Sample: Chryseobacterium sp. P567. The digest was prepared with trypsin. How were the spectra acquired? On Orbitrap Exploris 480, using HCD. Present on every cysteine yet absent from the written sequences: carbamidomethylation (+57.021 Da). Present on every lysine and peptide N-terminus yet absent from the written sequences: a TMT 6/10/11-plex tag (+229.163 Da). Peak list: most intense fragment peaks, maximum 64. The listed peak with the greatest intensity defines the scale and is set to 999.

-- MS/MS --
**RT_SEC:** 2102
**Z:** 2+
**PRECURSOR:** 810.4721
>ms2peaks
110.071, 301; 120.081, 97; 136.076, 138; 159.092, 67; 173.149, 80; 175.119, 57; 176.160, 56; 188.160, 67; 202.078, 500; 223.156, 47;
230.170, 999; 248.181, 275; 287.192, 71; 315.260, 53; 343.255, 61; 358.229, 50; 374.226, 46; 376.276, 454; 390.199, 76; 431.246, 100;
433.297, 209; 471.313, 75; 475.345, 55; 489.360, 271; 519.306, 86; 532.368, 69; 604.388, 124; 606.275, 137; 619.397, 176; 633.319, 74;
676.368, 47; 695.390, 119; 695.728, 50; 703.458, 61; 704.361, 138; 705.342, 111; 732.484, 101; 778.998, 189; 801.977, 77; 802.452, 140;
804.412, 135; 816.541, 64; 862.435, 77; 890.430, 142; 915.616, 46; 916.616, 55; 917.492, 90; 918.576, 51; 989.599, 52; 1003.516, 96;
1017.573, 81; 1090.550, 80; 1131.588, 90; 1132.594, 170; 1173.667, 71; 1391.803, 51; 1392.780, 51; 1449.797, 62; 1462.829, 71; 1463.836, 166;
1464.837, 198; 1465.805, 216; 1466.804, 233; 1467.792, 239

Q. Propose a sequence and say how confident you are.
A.
#1 CSEVVLVDIK (0.99)

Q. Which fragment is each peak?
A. 376.276 is y1 | 489.360 is y2 | 604.388 is y3 | 703.458 is y4 | 816.541 is y5 | 915.616 is y6 | 390.199 is b1 | 606.275 is b3 | 705.342 is b4 | 804.412 is b5 | 917.492 is b6 | 1131.588 is b8 | 230.170 is cleaved tag